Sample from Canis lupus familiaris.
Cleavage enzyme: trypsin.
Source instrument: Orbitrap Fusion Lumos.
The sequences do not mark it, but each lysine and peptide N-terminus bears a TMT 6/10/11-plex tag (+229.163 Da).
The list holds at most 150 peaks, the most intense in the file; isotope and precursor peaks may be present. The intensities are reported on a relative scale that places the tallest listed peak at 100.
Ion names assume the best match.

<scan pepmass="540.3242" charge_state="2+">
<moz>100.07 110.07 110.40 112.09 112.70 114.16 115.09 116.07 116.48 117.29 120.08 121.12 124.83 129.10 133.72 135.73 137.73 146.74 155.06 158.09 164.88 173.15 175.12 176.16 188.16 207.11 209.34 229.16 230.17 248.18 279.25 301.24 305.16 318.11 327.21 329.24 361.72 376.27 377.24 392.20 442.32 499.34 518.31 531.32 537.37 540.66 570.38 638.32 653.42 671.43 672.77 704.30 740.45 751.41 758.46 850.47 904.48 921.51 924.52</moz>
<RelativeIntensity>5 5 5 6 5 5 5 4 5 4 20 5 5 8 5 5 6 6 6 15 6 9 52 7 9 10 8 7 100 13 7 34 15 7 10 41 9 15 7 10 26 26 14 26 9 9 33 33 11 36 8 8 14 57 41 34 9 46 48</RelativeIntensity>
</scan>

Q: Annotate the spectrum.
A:
y1 175.12
y6 638.32
y7 751.41
b1 329.24
b2 442.32
b3 499.34
b4 570.38
b5 671.43
b6 758.46
y1-NH3 158.09
y2-NH3 305.16
b5-H2O 653.42
b6-H2O 740.45
a1 301.24
precursor-H2O++ 531.32
immonium R-NH3 112.09
immonium F 120.08
tag ion 230.17

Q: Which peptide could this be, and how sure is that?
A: VLGATSFR (prob. 99%)

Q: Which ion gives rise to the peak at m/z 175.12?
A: That's y1 at m/z 175.12, in other words the last residue (R), charge 1+.

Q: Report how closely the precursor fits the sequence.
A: By calculation the m/z is 540.3242, which means an error of +0.1 ppm.